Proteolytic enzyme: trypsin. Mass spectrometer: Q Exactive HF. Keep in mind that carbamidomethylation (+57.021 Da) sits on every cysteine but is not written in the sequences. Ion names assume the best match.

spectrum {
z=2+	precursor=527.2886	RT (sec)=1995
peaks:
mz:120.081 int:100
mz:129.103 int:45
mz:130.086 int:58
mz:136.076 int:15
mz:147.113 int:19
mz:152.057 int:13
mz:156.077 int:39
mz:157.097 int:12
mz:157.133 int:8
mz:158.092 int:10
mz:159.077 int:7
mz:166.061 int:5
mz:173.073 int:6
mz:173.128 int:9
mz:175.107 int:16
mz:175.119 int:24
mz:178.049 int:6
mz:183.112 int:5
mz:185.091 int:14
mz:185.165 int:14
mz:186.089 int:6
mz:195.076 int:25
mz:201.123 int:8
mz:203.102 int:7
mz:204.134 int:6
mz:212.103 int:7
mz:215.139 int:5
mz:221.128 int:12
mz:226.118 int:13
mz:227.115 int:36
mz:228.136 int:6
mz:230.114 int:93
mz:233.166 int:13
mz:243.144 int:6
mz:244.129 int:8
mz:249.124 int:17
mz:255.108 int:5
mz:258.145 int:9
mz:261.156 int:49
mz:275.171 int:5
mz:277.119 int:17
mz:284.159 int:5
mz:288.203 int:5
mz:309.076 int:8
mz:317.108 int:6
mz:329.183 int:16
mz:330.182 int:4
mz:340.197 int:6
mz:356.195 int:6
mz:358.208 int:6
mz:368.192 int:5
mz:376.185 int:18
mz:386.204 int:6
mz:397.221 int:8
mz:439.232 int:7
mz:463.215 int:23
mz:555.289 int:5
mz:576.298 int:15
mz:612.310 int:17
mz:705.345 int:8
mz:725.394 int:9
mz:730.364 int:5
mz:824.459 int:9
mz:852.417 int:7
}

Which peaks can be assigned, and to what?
[(156.077, "y1 +H"), (227.115, "y2 +A"), (340.197, "y3 +I"), (397.221, "y4 +G"), (555.289, "y6 +GT"), (612.310, "y7 +G"), (725.394, "y8 +I"), (824.459, "y9 +V"), (230.114, "b2 +TQ"), (329.183, "b3 +V"), (212.103, "b2-H2O"), (228.136, "IGG internal")]

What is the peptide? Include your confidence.
* TQVIGGTGIAH (prob. 0.99)